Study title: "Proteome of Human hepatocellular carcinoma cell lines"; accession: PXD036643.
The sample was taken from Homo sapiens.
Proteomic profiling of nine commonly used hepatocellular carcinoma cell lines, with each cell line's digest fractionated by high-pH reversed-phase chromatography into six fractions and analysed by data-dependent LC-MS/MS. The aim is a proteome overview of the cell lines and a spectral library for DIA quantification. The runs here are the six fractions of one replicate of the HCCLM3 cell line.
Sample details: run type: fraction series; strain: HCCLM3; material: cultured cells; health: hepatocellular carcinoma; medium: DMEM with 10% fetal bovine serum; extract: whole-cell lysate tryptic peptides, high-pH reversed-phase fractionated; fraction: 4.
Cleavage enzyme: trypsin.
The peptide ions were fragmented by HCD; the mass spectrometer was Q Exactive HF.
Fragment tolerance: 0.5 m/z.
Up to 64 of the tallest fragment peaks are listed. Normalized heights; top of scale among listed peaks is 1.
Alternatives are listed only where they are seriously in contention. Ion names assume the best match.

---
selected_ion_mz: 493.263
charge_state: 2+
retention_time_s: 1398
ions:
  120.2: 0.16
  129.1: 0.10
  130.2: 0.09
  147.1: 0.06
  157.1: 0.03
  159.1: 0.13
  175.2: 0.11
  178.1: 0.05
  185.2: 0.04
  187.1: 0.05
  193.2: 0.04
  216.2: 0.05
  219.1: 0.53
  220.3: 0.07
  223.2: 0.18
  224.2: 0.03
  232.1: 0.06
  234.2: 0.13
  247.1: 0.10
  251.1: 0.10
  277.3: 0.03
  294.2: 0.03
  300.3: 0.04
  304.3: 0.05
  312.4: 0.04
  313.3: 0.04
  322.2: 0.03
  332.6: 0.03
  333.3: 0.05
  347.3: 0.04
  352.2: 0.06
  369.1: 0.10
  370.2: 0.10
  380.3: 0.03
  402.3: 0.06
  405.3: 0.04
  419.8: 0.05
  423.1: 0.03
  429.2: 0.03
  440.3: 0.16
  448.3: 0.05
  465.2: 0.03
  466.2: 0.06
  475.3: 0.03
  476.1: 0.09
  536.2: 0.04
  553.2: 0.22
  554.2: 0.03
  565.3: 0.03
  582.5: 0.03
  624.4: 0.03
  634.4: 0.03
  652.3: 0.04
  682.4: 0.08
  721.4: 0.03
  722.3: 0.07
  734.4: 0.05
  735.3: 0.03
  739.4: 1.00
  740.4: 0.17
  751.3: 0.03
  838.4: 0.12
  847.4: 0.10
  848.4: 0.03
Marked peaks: y1+ 175.2; y2+ 232.1; y3+ 369.1; y4+ 440.3; y5+ 553.2; y6+ 682.4; y7+ 739.4; y7++ 370.2; y8+ 838.4; b2+ 247.1; y1-H2O+ 157.1; y3-NH3+ 352.2; y5-NH3+ 536.2; y7-H2O+ 721.4; y7-NH3+ 722.3; a2+ 219.1; y5+ iso1 554.2; y7+ iso1 740.4
Sequence: FVGELAHGR
Confidence: 0.99
Other candidates: none found
PTMs: none
Chemical formula: C44H68N14O12
Monoisotopic mass: 984.5141 Da
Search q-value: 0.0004
Neutral mass: 984.511 Da
Peptide ends: one end was not made by the enzyme